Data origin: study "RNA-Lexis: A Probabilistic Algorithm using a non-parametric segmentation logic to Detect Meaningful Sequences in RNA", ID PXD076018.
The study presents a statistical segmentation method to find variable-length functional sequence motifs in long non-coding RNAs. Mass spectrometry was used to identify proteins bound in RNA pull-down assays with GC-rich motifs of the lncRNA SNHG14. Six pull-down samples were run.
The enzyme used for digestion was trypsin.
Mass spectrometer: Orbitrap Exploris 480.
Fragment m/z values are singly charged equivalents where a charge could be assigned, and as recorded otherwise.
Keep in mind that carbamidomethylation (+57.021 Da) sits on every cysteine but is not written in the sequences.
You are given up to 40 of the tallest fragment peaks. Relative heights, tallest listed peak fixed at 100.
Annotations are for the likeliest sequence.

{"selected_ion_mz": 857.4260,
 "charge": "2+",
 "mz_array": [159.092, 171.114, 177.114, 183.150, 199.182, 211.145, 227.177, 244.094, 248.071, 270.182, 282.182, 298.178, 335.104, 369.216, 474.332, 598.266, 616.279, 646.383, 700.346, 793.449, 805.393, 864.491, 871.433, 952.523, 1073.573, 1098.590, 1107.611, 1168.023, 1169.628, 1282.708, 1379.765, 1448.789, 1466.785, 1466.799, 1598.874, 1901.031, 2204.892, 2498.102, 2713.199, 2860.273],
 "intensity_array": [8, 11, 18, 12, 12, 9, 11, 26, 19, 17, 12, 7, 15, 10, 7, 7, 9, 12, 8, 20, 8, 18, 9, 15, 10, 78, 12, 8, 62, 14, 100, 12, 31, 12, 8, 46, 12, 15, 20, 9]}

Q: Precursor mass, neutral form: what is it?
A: With 1.00728 as the proton mass, (m/z − 1.00728) × 2 = 1712.837 Da.

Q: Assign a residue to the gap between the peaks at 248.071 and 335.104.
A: With a residue mass of 87.032, serine (S) matches the gap of 87.033.

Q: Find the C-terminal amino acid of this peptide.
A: Lysine [K].

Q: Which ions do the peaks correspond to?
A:
y(4)+ 474.332
y(6)+ +GD 646.383
y(7)+ +F 793.449
y(8)+ +A 864.491
y(10)+ +FS 1098.590
y(11)+ +A 1169.628
y(12)+ +L 1282.708
y(13)+ +P 1379.765
y(14)+ +S 1466.785
b(2)+ +SC 248.071
b(3)+ +S 335.104
b(6)+ +PLA 616.279
y(14)-H2O+ 1448.789
b(6)-H2O+ 598.266
PL-CO internal 183.150
PL internal 211.145
PLA internal 282.182
SPL internal 298.178
SPLA internal 369.216

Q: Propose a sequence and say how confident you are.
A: SCSPLAFSAFGDLTIK - confident

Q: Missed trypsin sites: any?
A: No site was missed.

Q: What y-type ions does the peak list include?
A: y4, y6, y7, y8, y10, y11, y12, y13 and y14.

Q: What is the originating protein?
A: Multivesicular body subunit 12A (MVB12A, Q96EY5), residues 230 to 245.